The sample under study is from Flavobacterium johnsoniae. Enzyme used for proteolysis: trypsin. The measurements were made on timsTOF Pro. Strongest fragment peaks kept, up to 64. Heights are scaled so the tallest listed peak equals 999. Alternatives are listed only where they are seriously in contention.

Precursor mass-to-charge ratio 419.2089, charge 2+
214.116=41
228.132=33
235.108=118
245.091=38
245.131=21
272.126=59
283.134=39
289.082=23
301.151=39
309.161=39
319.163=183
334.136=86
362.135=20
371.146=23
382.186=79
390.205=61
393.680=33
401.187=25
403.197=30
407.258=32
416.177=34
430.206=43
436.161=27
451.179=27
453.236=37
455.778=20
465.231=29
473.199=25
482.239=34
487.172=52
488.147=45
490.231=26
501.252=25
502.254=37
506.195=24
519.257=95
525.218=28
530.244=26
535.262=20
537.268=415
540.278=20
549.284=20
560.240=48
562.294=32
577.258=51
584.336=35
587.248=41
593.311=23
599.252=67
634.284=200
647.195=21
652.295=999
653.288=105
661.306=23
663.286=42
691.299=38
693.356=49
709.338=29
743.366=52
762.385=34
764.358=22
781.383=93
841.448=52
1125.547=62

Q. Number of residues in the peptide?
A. Its length is 8 residues.

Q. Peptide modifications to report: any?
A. No reportable modification.

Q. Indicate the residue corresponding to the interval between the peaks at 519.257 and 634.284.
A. It works out to 115.027, which fits aspartate (D) (residue mass 115.027).

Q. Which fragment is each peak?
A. 319.163 y3 +DGK, 537.268 y5 +FA, 652.295 y6 +D, 301.151 b3 +GKD, 519.257 b5 +FA, 634.284 b6 +D, 691.299 b7 +G, 762.385 y7-H2O, 382.186 y7-NH3^2, 430.206 b4-H2O, 501.252 b5-H2O

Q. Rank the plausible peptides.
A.
1) GKDFADGK, 0.99

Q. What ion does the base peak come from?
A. Peak at m/z 652.295, assigned y6: the last 6 residues (DFADGK), charge 1+.

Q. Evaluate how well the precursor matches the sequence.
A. The error is +0.5 ppm relative to the theoretical m/z of 419.2087.

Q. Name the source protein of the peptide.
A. Xylose isomerase (xylA, A0A1J7CRB4), residues 400 to 407.